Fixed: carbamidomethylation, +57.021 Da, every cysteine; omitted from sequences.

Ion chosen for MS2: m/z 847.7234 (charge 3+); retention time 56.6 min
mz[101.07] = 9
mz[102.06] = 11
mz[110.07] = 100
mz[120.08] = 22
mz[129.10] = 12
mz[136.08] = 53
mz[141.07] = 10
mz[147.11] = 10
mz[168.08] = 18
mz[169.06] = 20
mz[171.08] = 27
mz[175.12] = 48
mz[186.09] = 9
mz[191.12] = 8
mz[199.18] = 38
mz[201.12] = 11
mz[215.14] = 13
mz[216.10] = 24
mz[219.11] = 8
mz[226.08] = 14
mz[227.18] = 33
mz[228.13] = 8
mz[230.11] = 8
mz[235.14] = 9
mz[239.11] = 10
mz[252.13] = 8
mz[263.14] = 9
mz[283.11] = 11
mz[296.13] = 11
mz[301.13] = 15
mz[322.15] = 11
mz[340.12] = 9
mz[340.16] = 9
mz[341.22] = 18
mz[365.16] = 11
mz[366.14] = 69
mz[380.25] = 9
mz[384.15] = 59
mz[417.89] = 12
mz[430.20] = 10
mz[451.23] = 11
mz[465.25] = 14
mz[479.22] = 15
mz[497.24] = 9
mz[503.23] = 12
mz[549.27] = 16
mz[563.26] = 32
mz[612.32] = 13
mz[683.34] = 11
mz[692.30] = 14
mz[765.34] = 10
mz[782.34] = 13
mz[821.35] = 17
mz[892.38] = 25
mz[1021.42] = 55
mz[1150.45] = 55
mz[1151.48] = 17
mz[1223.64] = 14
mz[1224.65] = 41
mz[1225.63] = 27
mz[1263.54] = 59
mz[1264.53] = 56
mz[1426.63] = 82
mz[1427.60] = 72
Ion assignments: y1 +R (175.12); y4 +LCD (563.26); y5 +E (692.30); y6 +E (821.35); y7 +A (892.38); y8 +E (1021.42); y9 +E (1150.45); y10 +L (1263.54); y11 +Y (1426.63); y12++ +H (782.34); b2 +QG (186.09); b2-H2O (168.08); b2-NH3 (169.06); b3-NH3 (283.11); b4-NH3 (384.15); b5-NH3 (497.24); b10-H2O++ (549.27); a1 (101.07); internal TI (215.14); internal NT (216.10); internal VY-CO (235.14); internal TH (239.11); internal VY (263.14); internal HY (301.13); internal TTH-H2O (322.15); internal TTH (340.16); immonium E (102.06); immonium H (110.07); immonium Y (136.08)
Sequences that fit:
- QGNTIVYTTHYLEEAEELCDR (confidence 99%)
Mods: only the fixed ones
Molecular formula: C108H165N29O40S
Theoretical neutral mass: 2540.1489 Da
Mass error: -0.2 ppm
Cleavages seen: 11 of 20
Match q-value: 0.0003
From protein: ABC transporter ATP-binding protein (TPE_0790, S6A364)
Position in protein: 182-202
Neutral mass: 2540.148 Da
Further peaks fit a co-eluting peptide: IINEPTAASLAFGFNK, charge 2, m/z 846.95; its peaks: y1 (147.11); b2 (227.18); b3 (341.22); y4 (465.25); y5 (612.32); y12 (1223.64)

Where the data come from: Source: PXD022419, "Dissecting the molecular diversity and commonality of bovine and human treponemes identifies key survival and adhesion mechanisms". Conditions of this sample: organism: Treponema pedis; material: cell pellet. Digest: trypsin. MS instrument: Q Exactive.